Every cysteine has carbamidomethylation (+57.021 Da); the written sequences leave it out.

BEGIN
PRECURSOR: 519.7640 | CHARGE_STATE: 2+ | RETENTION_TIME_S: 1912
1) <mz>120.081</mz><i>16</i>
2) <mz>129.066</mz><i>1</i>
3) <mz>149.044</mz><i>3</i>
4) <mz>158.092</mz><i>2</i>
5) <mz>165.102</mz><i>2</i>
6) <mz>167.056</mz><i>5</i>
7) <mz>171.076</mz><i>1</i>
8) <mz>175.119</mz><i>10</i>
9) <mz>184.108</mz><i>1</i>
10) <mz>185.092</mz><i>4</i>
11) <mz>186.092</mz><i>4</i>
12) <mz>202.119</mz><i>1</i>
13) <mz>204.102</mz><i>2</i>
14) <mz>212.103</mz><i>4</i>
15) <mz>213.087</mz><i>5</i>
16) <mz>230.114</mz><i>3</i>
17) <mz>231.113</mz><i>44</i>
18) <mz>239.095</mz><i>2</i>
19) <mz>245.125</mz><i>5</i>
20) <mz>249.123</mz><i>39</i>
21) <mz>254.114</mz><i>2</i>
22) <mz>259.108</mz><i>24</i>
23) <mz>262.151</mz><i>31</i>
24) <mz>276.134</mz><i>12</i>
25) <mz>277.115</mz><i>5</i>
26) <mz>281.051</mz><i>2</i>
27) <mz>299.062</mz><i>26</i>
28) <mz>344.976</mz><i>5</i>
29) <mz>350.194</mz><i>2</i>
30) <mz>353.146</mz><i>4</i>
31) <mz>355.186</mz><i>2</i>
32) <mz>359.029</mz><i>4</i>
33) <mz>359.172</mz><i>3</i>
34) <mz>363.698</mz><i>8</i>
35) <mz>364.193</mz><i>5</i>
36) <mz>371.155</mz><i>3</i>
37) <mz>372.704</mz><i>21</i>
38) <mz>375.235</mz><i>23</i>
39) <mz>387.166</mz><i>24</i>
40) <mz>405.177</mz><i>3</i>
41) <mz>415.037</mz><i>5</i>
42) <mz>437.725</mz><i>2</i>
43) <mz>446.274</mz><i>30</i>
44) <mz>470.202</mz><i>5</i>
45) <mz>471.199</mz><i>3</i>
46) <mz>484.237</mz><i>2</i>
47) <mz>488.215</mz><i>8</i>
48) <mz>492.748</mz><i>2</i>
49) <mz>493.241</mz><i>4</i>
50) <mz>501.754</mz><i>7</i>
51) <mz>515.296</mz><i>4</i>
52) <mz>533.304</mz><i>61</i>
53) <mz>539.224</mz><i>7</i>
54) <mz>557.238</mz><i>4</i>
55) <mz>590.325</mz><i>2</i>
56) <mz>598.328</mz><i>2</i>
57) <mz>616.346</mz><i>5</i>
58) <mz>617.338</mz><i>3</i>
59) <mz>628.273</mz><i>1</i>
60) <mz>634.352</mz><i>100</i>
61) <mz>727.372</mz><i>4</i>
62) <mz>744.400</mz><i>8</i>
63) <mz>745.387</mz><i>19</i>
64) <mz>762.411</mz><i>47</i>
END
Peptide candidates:
  EFQTSAISR	confident
Modifications: none | Elemental formula: C44H71N13O16 | Backbone bonds with an ion: 7 of 8 | Source protein: ATP synthase F(0) complex subunit C3, mitochondrial (ATP5MC3, P48201) | Protein positions: 59-67 | Precursor neutral mass: 1037.513 Da | Residues the ladder does not order: E1-F2
What each peak is:
- y1, 175.119
- y2, 262.151
- y3, 375.235
- y4, 446.274
- y5, 533.304
- y6, 634.352
- y7, 762.411
- b3, 405.177
- y1-NH3, 158.092
- y2-NH3, 245.125
- y5-H2O, 515.296
- y6-H2O, 616.346
- y7-H2O, 744.400
- y7-NH3, 745.387
- y7-H2O^2, 372.704
- b2-H2O, 259.108
- b3-H2O, 387.166
- b4-H2O, 488.215
- a2, 249.123
- internal QT-CO, 202.119
- internal QT-H2O, 212.103
- internal QT, 230.114
- internal FQ, 276.134
- immonium F, 120.081

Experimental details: Biological source: Homo sapiens. The proteins had been digested by trypsin. The fragmentation method was HCD.